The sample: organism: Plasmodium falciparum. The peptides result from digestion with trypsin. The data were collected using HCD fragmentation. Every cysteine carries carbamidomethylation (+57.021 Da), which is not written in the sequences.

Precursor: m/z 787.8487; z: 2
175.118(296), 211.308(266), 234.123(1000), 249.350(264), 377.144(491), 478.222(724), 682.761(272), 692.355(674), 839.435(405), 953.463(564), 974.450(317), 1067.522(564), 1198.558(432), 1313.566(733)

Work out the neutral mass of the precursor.
First m/z − 1.00728, then × 2: 1573.683 Da.

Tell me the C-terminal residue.
The residue is arginine (R).

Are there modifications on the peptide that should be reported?
The answer is no.

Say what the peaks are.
[(234.123, "a2"), (1313.566, "y11"), (478.222, "y4"), (692.355, "y6"), (953.463, "y8"), (1067.522, "y9"), (377.144, "b3"), (1198.558, "y10"), (839.435, "y7"), (175.118, "y1")]

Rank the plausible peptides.
  NFDMNNFTISSER	very strong

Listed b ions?
b3.

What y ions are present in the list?
y1, y4, y6, y7, y8, y9, y10 and y11.

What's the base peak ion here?
Peak at m/z 234.123, assigned a2: the first 2 residues (NF), charge 1+, minus CO.